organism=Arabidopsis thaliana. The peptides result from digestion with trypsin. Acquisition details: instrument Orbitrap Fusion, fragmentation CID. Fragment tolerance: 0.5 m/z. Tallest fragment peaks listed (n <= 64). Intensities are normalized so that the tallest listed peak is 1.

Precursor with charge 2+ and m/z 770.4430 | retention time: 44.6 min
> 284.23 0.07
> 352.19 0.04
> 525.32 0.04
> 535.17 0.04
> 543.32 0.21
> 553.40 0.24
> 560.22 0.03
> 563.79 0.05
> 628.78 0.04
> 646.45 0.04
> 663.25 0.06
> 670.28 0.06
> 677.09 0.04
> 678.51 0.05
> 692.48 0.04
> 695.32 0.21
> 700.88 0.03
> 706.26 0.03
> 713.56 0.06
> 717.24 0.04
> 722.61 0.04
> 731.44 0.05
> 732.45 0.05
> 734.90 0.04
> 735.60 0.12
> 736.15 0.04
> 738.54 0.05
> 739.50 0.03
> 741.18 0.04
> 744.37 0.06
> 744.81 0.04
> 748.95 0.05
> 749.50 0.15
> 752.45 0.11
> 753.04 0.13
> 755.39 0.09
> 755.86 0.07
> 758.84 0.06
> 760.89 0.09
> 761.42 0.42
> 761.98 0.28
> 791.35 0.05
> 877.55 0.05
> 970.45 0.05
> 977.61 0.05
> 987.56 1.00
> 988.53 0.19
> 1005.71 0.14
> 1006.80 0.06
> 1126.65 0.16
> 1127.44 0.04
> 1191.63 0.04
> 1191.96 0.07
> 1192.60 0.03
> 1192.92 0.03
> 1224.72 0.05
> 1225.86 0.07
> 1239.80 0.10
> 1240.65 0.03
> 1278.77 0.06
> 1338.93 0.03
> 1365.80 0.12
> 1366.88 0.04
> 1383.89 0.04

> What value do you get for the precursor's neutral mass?
The expression (m/z − 1.00728) × 2 evaluates to 1538.871 Da.

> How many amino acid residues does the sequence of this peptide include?
The peptide has 13 residues.

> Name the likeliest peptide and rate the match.
ALVIRPVQQWSSR
Estimated probability: 99%

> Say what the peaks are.
y4 (535.17), y5 (663.25), y6 (791.35), y8 (987.56), y11++ (678.51), b3 (284.23), b5 (553.40), b7 (749.50), b8 (877.55), b9 (1005.71), b10 (1191.63), b11 (1278.77), b12 (1365.80), y8-NH3 (970.45), y9-NH3 (1126.65), b7-H2O (731.44), a5 (525.32), a9 (977.61), precursor-H2O++ (761.42), y8 13C (988.53), b9 13C (1006.80), b12 13C (1366.88)

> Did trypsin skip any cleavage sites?
Missed sites: 0.